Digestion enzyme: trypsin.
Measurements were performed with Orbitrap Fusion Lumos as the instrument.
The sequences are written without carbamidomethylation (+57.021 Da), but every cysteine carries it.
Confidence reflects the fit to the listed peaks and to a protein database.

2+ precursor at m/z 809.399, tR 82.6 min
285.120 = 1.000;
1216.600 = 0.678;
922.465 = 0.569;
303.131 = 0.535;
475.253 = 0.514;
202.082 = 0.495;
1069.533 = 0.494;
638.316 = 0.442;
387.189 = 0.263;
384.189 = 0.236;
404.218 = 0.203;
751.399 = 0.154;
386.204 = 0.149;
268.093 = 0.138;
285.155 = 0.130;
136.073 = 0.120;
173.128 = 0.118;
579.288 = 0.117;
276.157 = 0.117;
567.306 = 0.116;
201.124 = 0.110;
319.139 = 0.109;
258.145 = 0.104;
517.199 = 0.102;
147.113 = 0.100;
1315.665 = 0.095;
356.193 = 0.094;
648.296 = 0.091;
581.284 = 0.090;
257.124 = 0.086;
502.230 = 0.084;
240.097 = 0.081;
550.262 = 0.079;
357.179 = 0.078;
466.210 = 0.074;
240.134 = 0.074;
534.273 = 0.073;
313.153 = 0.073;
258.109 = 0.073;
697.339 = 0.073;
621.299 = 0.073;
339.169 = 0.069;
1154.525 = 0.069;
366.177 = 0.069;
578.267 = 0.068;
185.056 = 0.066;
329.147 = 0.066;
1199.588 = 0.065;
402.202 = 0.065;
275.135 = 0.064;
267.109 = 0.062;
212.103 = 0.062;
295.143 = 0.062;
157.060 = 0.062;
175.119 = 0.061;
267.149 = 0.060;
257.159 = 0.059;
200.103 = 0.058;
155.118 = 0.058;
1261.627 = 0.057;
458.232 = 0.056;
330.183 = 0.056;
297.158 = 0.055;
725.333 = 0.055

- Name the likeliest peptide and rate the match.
  SNTVFFGNLYAQEK 99%

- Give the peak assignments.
  y1: 147.11
y2: 276.16
y3: 404.22
y4: 475.25
y5: 638.32
y6: 751.40
y8: 922.47
y9: 1069.53
y10: 1216.60
y11: 1315.67
b2: 202.08
b3: 303.13
b4: 402.20
y2-H2O: 258.15
y3-H2O: 386.20
y3-NH3: 387.19
y10-NH3: 1199.59
b2-NH3: 185.06
b3-H2O: 285.12
b4-H2O: 384.19
a3: 275.14
internal-TV-CO: 173.13
internal-AQ: 200.10
internal-TV: 201.12
internal-QE-H2O: 240.10
internal-QE: 258.11
internal-FF-CO: 267.15
internal-GNL: 285.16
internal-FF: 295.14
internal-FGN: 319.14
internal-AQE: 329.15
internal-FFGN: 466.21